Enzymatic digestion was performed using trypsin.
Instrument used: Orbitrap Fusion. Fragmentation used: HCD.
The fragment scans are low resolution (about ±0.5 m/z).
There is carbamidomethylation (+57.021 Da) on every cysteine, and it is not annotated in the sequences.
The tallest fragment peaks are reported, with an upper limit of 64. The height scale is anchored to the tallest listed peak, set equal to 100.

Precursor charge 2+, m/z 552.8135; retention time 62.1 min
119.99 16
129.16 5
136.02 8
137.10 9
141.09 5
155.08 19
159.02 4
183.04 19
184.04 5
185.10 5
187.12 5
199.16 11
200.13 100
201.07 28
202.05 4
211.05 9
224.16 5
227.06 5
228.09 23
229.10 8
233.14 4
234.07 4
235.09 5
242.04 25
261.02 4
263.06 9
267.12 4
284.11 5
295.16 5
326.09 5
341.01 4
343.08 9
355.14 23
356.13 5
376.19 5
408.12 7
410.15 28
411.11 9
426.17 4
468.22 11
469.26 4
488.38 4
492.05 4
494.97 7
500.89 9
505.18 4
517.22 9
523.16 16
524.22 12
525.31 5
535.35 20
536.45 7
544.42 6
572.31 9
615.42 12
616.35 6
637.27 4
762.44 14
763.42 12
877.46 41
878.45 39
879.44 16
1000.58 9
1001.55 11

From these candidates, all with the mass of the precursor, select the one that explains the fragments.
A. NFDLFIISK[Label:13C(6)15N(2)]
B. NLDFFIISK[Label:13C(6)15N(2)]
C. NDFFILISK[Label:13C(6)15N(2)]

Answer: B

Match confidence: very high
Annotated peaks: 119.99 -> immonium F, 137.10 -> y1-H2O, 155.08 -> y1, 200.13 -> a2, 211.05 -> b2-NH3, 224.16 -> y2-H2O, 228.09 -> b2, 242.04 -> y2, 326.09 -> b3-NH3, 343.08 -> b3, 355.14 -> y3, 356.13 -> y3 isotope, 468.22 -> y4, 469.26 -> y4 isotope, 615.42 -> y5, 616.35 -> y5 isotope, 637.27 -> b5, 762.44 -> y6, 877.46 -> y7